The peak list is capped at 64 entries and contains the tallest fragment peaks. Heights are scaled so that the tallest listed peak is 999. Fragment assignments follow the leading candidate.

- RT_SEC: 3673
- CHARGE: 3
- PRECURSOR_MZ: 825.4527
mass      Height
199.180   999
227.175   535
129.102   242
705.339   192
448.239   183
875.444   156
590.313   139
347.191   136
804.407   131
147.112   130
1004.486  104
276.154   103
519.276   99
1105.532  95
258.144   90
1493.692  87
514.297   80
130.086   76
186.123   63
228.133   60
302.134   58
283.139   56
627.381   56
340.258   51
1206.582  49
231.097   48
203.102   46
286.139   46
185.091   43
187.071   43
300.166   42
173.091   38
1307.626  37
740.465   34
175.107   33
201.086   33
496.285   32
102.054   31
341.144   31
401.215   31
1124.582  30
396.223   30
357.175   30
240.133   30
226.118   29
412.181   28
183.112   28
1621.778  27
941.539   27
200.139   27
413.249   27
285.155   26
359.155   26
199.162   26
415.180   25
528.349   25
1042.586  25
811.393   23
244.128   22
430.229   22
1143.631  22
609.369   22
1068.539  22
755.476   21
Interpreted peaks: y1 +K at 147.112, y2 +E at 276.154, y3 +A at 347.191, y4 +T at 448.239, y5 +A at 519.276, y6 +A at 590.313, y7 +D at 705.339, y8 +V at 804.407, y9 +A at 875.444, y10 +E at 1004.486, y11 +T at 1105.532, y12 +T at 1206.582, y13 +T at 1307.626, y15 +GE at 1493.692, y16 +K at 1621.778, y16^2 at 811.393, y22^2 at 1124.582, b2 +LI at 227.175, b3 +L at 340.258, b7 at 740.465, y1-H2O at 129.102, y1-NH3 at 130.086, y2-H2O at 258.144, y4-H2O at 430.229, a2 at 199.180, int AT at 173.091, int TT-CO at 175.107, int TT-H2O at 185.091, int GK at 186.123, int GE at 187.071, int LN-CO at 200.139, int EA at 201.086, int TT at 203.102, int AAT-H2O at 226.118, int LN at 228.133, int ET at 231.097, int AAT at 244.128, int LNG at 285.155, int AVD at 286.139, int NGK at 300.166, int TEA at 302.134, int AVDA at 357.175, int DAAT at 359.155, int NGKT at 401.215, int LNGK at 413.249, int EAVD at 415.180, immonium E at 102.054
Top candidate: LILNGKTLKGETTTEAVDAATAEK
Probability: 99%
Modifications: none; Precursor mass error: +3.5 ppm; Backbone bonds with an ion: 18 of 23; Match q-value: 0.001; Protein: Immunoglobulin G-binding protein G (spg, P06654); Position in protein: 231-254; Protein's organism: Streptococcus sp.; Precursor neutral mass: 2473.336 Da; Residues whose order the peaks leave open: N4-T7, G10-E11

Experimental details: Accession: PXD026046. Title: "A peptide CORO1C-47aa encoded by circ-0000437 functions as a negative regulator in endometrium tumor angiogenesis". The biological material was derived from Homo sapiens. The sample: strain: HEC-1-B; material: cells; treatment: anti-HA immunoprecipitation. The protease here was trypsin. Fragment spectra were generated by HCD and measured on LTQ Orbitrap Elite.